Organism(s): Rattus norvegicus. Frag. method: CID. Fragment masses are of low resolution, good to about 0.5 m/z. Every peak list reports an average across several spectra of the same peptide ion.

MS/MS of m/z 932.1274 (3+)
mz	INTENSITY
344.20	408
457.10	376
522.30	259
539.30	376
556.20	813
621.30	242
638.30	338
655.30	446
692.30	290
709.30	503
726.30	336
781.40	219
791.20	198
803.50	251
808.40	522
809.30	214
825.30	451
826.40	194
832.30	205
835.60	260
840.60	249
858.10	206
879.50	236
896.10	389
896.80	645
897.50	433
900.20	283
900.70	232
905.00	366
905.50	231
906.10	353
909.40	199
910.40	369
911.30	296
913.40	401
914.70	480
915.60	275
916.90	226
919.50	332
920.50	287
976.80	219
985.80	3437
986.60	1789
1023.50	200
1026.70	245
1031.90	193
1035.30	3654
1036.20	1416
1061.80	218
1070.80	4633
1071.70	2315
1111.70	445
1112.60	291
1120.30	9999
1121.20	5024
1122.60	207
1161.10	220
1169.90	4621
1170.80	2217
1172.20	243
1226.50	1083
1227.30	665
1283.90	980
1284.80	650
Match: NNDLVVAVNGESVEALDHDGVVEMIR
Match confidence: highly likely, 90%
Also possible: none close
Modifications: none
Chemical formula: C117H192N34O43S
Explained intensity: 57%
Cleavages seen: 9 of 25
Annotated peaks: y_21^2 at 1120.30 | y_20^2 at 1070.80 | y_22^2 at 1169.90 | y_19^2 at 1035.30 | y_18^2 at 985.80 | y_23^2 at 1226.50 | y_24^2 or y_11 at 1283.90 | b_5 at 556.20 | b_8-17 at 808.40 | b_6 at 655.30 | b_3 at 344.20 | b_4 at 457.10 | b_5-17 at 539.30 | b_6-17 at 638.30 | b_7 at 726.30 | y_16^2 at 900.20 | y_15^2 at 835.60 | y_7 at 803.50 | b_8-17 iso1 at 809.30